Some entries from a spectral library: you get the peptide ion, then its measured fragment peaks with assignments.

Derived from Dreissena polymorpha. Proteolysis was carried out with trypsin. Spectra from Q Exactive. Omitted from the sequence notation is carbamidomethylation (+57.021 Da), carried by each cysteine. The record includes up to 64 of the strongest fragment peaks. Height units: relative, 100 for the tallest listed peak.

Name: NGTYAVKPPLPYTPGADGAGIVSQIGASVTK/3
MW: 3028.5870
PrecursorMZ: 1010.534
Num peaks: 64
226.118 18 PGA internal
232.140 29
248.160 22 y(2)
255.109 37 b(3)-H2O
261.123 21 PY internal
273.119 25 b(3)
288.202 48
308.196 23 PPL internal
312.155 15
330.166 15
341.144 48 PGAD internal
362.170 16 PYT internal
387.187 18
418.170 15 b(4)-H2O
434.263 30 y(4)
436.290 21 KPPL internal
444.224 44
489.207 18 b(5)-H2O
490.190 30 b(5)-NH3
507.221 25 b(5)
527.239 22
531.253 43
562.321 61 y(6)
568.310 16 PPLPY internal
588.277 18 b(6)-H2O
589.265 20 b(6)-NH3
606.288 21 b(6)
611.316 16
639.304 14
669.367 22
675.407 29 y(7)
678.316 21
738.378 18
752.428 16
797.456 43
798.448 14
803.454 20 y(8)
814.440 54 b(16)++
890.494 82 y(9)
893.414 16
980.440 29
989.563 100 y(10)
1029.566 16
1041.571 44 b(10)
1066.528 18
1067.469 53
1102.641 32 y(11)
1130.605 15
1138.570 24
1148.627 24 y(24)++
1149.109 27
1159.670 76 y(12)
1180.556 24
1231.683 20
1287.728 54 y(14)
1295.584 36
1331.719 14
1384.725 15 b(13)-H2O
1385.717 16 b(13)-NH3
1402.745 72 b(13)
1515.673 32
1530.807 16 y(17)
1627.866 80 b(16)
1673.735 22
Reliability: 99%

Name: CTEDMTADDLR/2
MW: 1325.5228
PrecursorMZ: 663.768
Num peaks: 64
101.071 6
102.055 8 immonium E
110.071 21
120.081 7
125.071 8
127.087 11
129.102 48
130.086 4
133.043 30 a(1)
136.076 93
143.081 10
147.113 7
153.066 10
158.093 12 y(1)-NH3
161.038 7
171.076 29
173.091 7 TA internal
173.129 21
175.119 54 y(1)
189.070 26
199.053 5
201.123 11
216.080 8
226.118 6
234.091 41 a(2)
244.074 14 b(2)-H2O
249.160 85
261.973 6
262.086 29 b(2)
262.151 9
271.174 11 y(2)-NH3
277.154 34
288.203 100 y(2)
333.187 20
348.189 6
373.116 11 b(3)-H2O
403.229 20 y(3)
446.268 7
503.752 5
506.154 14 b(4)
518.255 9 y(4)
533.305 23
589.292 22 y(5)
642.328 7
646.345 8
667.427 9
690.342 42 y(6)
693.335 47
821.384 45 y(7)
847.403 10
864.433 8
933.473 7
935.462 11
936.409 36 y(8)
961.448 10
978.479 11
989.469 6
990.485 7
1006.509 27
1032.484 29
1047.442 14 y(9)-H2O
1049.515 28
1065.448 41 y(9)
1166.495 9 y(10)
Reliability: 99%

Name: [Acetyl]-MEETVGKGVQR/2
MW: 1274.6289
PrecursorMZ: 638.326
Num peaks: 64
102.055 6 immonium E
104.053 3 immonium M
110.072 13
112.087 2 immonium R-NH3
116.017 2
120.081 24
129.102 100
130.086 10
136.076 22
146.064 4 a(1)
147.113 12
159.091 6
173.129 2
174.058 6 b(1)
175.054 2
175.119 8 y(1)
186.124 2
197.166 2
203.048 3
214.612 3
226.119 2
240.133 2
242.186 9
254.150 2
258.145 1
259.094 4
270.182 4
283.144 20
288.202 5
303.101 4 b(2)
311.138 5
333.191 5
342.129 3
355.272 3
422.751 2 y(8)++
432.144 3 b(3)
434.238 6
459.271 5 y(4)
461.272 3
482.781 4
483.276 2
487.273 1 y(9)++
504.281 2
515.182 3 b(4)-H2O
551.794 3 y(10)++
563.283 4
564.308 5
574.353 3
581.790 6
629.317 2 prec-H2O++
644.385 13 y(6)
678.336 3
702.450 3
743.456 5 y(7)
792.354 5
817.477 4
818.464 3
844.501 6 y(8)
921.398 8
964.546 10
973.534 3 y(9)
985.531 9
1034.480 20
1102.584 2 y(10)
Reliability: 90%